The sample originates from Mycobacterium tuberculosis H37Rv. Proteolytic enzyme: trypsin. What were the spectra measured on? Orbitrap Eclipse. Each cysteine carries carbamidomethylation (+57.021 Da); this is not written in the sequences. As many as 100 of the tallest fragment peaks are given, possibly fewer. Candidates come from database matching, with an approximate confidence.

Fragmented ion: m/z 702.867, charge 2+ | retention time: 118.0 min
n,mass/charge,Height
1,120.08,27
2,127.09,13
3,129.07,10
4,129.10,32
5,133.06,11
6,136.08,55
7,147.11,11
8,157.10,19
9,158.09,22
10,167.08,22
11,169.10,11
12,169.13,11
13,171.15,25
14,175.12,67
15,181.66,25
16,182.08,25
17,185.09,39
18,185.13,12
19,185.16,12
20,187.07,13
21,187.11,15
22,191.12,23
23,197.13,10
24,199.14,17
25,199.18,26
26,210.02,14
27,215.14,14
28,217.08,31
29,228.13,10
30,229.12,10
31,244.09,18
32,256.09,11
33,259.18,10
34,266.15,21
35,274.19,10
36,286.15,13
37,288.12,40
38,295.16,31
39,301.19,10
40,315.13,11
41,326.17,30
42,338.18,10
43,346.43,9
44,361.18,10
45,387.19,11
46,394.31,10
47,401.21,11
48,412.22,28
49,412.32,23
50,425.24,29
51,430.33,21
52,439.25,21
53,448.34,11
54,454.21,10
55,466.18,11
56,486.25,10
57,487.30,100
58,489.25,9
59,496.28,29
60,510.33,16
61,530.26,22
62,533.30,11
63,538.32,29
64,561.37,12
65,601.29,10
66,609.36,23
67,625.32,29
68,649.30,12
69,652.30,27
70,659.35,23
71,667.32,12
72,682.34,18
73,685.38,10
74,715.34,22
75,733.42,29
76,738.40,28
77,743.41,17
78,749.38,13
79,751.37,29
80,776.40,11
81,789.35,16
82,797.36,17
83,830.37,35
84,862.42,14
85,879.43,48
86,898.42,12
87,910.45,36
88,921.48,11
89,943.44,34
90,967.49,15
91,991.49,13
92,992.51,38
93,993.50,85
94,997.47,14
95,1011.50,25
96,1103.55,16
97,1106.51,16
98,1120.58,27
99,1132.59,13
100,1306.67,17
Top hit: IPLDVAEGDTVIY
Reliability: firm, 99%
PTMs: none | Chemical formula: C64H101N13O22 | Theoretical neutral mass: 1403.7184 Da | Explained intensity: 18% | Backbone bonds with an ion: 8 of 12 | Organism: Mycobacterium tuberculosis | Precursor neutral mass: 1403.719 Da | Peptide ends: one end was not made by the enzyme | Stretches of unproven order: I1-D4, G8-D9
Peak assignments: 136.08 is imm Y; 182.08 is y1; 295.16 is y2; 439.25 is b4; 510.33 is a5; 538.32 is b5; 609.36 is b6; 667.32 is y6; 738.40 is b7; 910.45 is b9; 993.50 is b10-H2O; 1011.50 is b10